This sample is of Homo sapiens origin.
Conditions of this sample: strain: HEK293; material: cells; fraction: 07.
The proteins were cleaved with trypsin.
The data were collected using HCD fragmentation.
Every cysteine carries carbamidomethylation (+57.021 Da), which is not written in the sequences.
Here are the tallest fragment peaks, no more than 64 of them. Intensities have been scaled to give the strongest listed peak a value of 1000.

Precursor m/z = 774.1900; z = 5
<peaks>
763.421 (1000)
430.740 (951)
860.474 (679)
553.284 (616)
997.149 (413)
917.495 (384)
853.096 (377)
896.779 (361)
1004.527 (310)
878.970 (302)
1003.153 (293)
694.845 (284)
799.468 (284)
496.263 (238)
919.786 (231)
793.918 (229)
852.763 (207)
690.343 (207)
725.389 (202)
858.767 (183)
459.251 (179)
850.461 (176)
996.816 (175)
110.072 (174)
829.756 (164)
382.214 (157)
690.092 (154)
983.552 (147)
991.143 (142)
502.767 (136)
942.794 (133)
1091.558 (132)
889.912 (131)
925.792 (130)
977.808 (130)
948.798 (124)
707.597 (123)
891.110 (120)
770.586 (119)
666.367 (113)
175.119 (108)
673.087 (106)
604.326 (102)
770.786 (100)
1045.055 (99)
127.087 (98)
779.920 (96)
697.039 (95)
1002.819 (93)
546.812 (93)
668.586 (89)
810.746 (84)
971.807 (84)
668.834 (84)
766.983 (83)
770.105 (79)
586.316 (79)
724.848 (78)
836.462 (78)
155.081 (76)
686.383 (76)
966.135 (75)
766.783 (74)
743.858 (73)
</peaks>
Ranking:
  VRESLTLPSHSLEHLGPPHGGGGGGGSNSSSGPPLGPSHR at M+1 (confidence 90%)
Modified residues: none
Molecular formula: C163H257N55O55
Explained intensity: 69%
From protein: Regulation of nuclear pre-mRNA domain-containing protein 2 (RPRD2, Q5VT52)
Location: 1365-1404
Species: Homo sapiens
Neutral mass: 3865.914 Da (M+1 peak)
Ion assignments: 110.072 imm. H | 127.087 internal-GP-28 | 155.081 internal-GP | 175.119 y1 | 382.214 y7^2+ | 430.740 y8^2+ | 459.251 y9^2+ | 496.263 y4 | 502.767 y10^2+ | 553.284 y5 | 586.316 b16^3+ | 604.326 b11^2+ | 666.367 y6 | 686.383 b6 | 690.343 y14^2+ | 725.389 b13^2+ | 763.421 y7 | 770.586 p-17^5+ | 770.786 p-17^5+ isotope | 793.918 b14^2+ | 799.468 b7 | 810.746 b25^3+ | 829.756 b26^3+ | 850.461 b15^2+ | 858.767 b27^3+ | 860.474 y8 | 878.970 b16^2+ | 889.912 y21^2+ | 896.779 b28^3+ | 917.495 y9 | 925.792 b29^3+ | 983.552 b9 | 1002.819 b32^3+ | 1003.153 b32^3+ isotope | 1004.527 y10 | 1091.558 y11